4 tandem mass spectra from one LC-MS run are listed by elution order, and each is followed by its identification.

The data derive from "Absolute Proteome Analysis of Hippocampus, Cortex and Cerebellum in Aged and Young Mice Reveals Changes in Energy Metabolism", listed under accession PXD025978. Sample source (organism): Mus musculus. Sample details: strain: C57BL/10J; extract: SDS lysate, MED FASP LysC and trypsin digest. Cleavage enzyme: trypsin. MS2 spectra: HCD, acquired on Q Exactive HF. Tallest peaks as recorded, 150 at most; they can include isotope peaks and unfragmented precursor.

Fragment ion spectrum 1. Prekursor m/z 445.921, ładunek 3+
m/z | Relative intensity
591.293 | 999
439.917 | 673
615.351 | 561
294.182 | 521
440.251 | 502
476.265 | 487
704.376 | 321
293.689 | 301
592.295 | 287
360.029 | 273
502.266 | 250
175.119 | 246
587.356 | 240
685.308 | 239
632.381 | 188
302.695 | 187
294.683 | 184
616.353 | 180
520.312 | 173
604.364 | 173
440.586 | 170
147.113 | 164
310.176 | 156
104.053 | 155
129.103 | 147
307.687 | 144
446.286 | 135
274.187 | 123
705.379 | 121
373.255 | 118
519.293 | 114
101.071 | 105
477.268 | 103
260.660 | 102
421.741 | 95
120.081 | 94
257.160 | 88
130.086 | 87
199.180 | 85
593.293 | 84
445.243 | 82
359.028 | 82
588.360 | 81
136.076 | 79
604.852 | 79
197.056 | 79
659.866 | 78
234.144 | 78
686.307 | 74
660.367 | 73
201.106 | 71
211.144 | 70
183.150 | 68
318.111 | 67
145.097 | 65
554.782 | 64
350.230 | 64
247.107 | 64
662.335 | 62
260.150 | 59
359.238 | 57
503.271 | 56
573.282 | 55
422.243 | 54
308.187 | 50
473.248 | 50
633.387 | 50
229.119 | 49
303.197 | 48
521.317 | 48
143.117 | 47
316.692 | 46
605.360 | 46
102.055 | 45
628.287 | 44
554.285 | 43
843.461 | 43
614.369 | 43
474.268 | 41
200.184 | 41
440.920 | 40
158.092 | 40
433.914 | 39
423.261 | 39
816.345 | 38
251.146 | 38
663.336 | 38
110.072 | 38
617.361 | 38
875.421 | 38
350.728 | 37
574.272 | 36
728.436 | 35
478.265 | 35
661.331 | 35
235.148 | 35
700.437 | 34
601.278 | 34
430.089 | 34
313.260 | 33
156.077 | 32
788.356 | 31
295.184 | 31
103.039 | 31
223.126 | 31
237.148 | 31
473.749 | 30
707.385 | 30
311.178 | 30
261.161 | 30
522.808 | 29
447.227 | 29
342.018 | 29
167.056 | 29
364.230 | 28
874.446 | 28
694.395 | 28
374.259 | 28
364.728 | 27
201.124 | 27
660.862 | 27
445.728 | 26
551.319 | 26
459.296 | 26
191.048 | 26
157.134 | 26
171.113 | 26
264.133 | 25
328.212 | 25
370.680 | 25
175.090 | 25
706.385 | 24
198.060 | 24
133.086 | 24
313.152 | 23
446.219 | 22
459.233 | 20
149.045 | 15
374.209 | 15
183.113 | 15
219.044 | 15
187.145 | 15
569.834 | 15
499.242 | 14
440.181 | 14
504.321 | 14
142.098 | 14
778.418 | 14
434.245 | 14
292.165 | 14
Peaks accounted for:
mz,ion
591.293,y5
439.917,prec-H2O+++
615.351,b5-NH3
440.251,prec-H2O+++ 13C
476.265,y4
704.376,y6
592.295,y5 13C
502.266,b4-NH3
175.119,y1
632.381,b5
616.353,b5-NH3 13C
440.586,prec-H2O+++ 13C2
307.687,b5-H2O++
274.187,y2
705.379,y6 13C
373.255,y3
519.293,b4
101.071,a1
477.268,y4 13C
421.741,b7-H2O++
257.160,y2-NH3
593.293,y5 13C2
136.076,imm. Y
318.111,int(DCV)
260.150,b4++
503.271,b4-NH3 13C
573.282,y5-H2O
422.243,b7-H2O++ 13C
308.187,b5-H2O++ 13C
473.248,b8-H2O++
633.387,b5 13C
229.119,int(ID)
143.117,int(GI-CO)
316.692,b5++
843.461,b7-NH3
614.369,b5-H2O
440.920,prec-H2O+++ 13C3
158.092,y1-NH3
251.146,b4-H2O++
617.361,b5-NH3 13C2
728.436,b6-NH3
223.126,b3-NH3++
473.749,b8-H2O++ 13C
364.230,b6-H2O++
374.259,y3 13C
364.728,b6-H2O++ 13C
201.124,int(ID-CO)
191.048,int(DC-CO)
171.113,int(GI)
264.133,a2
706.385,y6 13C2
219.044,int(DC)
504.321,int(YK[+42.0470]GI)
292.165,y8+++
Peptide call: QYK[+42.0470]GIIDCVVR
Est. probability: 85%
PTMs: trimethylation on K3

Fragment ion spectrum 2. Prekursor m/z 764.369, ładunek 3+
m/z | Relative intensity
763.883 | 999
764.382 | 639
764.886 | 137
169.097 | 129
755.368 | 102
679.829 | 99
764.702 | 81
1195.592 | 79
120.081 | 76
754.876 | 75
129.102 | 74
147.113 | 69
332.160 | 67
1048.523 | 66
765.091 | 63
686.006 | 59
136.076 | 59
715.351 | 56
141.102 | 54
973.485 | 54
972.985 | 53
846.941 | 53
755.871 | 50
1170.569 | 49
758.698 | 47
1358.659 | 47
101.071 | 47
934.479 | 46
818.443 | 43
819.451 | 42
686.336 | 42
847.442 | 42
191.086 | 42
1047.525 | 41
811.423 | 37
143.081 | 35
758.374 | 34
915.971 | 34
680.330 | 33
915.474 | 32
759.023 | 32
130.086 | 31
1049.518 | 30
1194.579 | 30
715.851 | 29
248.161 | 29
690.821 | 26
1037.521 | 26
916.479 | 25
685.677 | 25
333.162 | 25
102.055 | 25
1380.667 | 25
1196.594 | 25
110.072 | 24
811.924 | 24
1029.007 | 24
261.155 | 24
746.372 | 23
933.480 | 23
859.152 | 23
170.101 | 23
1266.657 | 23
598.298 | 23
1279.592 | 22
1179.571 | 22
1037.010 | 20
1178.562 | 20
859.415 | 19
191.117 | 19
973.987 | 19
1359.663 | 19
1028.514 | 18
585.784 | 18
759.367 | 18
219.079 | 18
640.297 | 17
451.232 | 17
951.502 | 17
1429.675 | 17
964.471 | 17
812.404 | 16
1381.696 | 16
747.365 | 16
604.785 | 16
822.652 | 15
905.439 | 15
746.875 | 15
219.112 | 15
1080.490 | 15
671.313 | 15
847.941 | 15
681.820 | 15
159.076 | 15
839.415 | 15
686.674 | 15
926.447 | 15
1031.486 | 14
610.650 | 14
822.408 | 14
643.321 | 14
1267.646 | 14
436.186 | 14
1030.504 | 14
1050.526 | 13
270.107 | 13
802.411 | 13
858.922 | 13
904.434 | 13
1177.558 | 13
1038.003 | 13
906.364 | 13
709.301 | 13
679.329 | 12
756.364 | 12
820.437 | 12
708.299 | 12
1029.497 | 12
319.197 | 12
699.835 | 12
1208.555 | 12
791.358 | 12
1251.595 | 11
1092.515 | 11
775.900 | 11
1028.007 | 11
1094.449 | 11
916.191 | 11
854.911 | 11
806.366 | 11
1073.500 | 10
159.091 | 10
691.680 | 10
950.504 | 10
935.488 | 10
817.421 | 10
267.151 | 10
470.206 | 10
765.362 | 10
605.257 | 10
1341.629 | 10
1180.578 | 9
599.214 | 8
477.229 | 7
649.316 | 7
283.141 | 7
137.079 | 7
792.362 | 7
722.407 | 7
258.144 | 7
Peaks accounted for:
mz,ion
120.081,imm. F
129.102,y1-H2O
147.113,y1
973.485,y18++ 13C
972.985,y18++
846.941,y16++
758.698,prec-NH3+++
101.071,imm. Q
847.442,y16++ 13C
191.086,a2
811.423,y15++
758.374,prec-H2O+++
915.971,y17++ 13C
915.474,y17++
130.086,y1-NH3
1037.521,y19++ 13C
916.479,y17++ 13C2
102.055,imm. E
110.072,imm. H
811.924,y15++ 13C
1037.010,y19++
973.987,y18++ 13C2
1028.514,y19-H2O++ 13C
219.079,b2
964.471,y18-NH3++
905.439,y8
847.941,y16++ 13C2
1031.486,y10-H2O
436.186,y4
802.411,y15-H2O++
775.900,y14++
1028.007,y19-H2O++
806.366,y7
691.680,y19+++
258.144,y2-H2O
Peptide call: SMQN[+0.9840]HAAVFRVGSVLQEGCEK
Est. probability: 98%
PTMs: deamidation on N4

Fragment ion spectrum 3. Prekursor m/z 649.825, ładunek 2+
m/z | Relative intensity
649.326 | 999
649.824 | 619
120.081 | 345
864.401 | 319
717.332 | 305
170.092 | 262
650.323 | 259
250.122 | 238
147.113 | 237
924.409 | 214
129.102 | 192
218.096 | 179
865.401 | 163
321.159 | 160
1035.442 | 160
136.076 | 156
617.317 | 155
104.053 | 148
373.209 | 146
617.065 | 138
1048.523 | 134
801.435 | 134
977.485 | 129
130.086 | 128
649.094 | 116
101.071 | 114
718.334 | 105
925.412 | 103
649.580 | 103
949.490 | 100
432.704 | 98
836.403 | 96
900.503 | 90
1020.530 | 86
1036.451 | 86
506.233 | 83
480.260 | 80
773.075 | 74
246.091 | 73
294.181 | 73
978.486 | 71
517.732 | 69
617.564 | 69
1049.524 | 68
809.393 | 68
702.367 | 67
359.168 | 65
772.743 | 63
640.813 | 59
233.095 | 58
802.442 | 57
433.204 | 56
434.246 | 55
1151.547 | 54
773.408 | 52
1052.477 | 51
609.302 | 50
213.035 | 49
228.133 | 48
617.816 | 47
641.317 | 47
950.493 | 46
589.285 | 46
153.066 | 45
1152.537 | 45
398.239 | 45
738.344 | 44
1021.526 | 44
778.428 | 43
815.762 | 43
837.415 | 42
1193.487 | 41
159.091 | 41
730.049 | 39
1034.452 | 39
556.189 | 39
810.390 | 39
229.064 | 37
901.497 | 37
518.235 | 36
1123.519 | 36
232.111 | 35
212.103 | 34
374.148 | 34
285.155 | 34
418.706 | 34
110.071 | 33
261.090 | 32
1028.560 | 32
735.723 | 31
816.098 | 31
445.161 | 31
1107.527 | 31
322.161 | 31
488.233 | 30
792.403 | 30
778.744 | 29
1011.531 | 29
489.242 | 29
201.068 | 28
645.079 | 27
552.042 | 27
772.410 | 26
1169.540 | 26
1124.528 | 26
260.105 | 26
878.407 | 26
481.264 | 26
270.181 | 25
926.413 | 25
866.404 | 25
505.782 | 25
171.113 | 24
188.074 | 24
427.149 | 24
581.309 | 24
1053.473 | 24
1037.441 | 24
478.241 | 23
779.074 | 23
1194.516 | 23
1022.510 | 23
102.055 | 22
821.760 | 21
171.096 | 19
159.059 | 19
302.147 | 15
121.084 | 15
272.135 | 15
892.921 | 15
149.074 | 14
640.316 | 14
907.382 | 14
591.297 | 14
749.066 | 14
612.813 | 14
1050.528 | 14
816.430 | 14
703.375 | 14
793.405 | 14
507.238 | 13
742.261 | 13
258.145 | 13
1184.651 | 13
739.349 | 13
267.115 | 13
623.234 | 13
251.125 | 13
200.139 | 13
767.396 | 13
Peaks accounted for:
mz,ion
649.326,prec++
649.824,prec++ 13C
120.081,imm. F
864.401,b7
717.332,b6
650.323,prec++ 13C2
250.122,y2
147.113,y1
129.102,y1-H2O
865.401,b7 13C
321.159,y3
1048.523,b9
977.485,b8
130.086,y1-NH3
718.334,b6 13C
949.490,a8
432.704,b7++
836.403,a7
1020.530,a9
506.233,b4
978.486,b8 13C
1049.524,b9 13C
359.168,b3
640.813,prec-NH3++
233.095,y2-NH3
433.204,b7++ 13C
434.246,y4
641.317,prec-NH3++ 13C
950.493,a8 13C
1021.526,a9 13C
1123.519,y10-H2O
232.111,y2-H2O
322.161,y3 13C
792.403,y7
489.242,b8++
1124.528,y10-H2O 13C
866.404,b7 13C2
581.309,y5
478.241,a4
302.147,b5++
121.084,imm. F 13C
272.135,b2
640.316,prec-H2O++
1050.528,b9 13C2
793.405,y7 13C
507.238,b4 13C
251.125,y2 13C
Peptide call: RDSFPNFLACK via the M+1 peak
Est. probability: 99%
PTMs: none

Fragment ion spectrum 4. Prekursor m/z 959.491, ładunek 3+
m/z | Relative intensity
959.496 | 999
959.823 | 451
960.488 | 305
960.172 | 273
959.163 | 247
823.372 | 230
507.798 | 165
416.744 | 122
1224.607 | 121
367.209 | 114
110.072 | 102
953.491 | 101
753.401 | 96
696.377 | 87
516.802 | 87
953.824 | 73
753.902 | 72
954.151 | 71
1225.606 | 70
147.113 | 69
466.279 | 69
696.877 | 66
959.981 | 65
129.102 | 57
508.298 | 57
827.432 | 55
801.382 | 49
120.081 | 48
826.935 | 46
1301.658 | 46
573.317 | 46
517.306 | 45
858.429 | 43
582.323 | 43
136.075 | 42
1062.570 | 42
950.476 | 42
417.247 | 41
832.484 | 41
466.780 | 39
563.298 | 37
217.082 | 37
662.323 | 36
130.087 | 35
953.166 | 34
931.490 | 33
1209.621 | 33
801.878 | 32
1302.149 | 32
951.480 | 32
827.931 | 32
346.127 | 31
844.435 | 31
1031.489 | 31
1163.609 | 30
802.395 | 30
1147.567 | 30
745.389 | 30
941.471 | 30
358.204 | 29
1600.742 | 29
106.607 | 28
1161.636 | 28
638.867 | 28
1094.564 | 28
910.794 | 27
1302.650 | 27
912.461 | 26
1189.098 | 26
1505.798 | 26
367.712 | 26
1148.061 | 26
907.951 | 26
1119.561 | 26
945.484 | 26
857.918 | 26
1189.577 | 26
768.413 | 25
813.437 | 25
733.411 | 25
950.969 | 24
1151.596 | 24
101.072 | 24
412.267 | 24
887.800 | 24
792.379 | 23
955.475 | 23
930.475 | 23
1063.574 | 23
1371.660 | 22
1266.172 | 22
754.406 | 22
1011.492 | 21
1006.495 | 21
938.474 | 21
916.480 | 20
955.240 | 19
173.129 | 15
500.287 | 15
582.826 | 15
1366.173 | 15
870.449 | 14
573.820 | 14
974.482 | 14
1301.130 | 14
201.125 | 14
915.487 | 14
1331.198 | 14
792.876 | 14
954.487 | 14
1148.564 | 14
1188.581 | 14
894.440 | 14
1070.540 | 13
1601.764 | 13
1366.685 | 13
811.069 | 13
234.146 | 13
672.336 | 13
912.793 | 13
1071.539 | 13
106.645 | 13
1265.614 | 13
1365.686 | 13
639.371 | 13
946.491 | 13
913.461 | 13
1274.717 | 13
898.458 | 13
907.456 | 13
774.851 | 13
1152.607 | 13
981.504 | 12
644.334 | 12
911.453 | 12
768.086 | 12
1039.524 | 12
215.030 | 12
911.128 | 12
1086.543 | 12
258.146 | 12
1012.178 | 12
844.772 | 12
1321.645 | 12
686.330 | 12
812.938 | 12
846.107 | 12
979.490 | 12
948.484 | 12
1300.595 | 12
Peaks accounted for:
mz,ion
959.496,prec+++
959.823,prec+++ 13C
507.798,b10-H2O++
416.744,b8++
1224.607,y11
367.209,b7++
110.072,imm. H
953.491,prec-H2O+++
753.401,b14++
696.377,b13++
516.802,b10++
953.824,prec-H2O+++ 13C
753.902,b14++ 13C
954.151,prec-H2O+++ 13C2
1225.606,y11 13C
466.279,b9++
696.877,b13++ 13C
508.298,b10-H2O++ 13C
827.432,b15++ 13C
120.081,imm. F
826.935,b15++
573.317,b11-H2O++
517.306,b10++ 13C
582.323,b11++
417.247,b8++ 13C
832.484,b8
466.780,b9++ 13C
563.298,int(PTNLH)
662.323,y6
827.931,b15++ 13C2
358.204,b7-H2O++
1600.742,y14
638.867,b12++
912.461,y8
1505.798,b14
367.712,b7++ 13C
733.411,b7
101.072,imm. Q
412.267,b4
1371.660,y12
754.406,b14++ 13C2
582.826,b11++ 13C
573.820,b11-H2O++ 13C
974.482,b18-NH3++
201.125,y2-H2O
954.487,prec-H2O+++ 13C3
639.371,b12++ 13C
913.461,y8 13C
907.456,y25+++
Peptide call: RAALPSHVVTMLDNFPTNLHPMSQLS
Est. probability: 99%
PTMs: none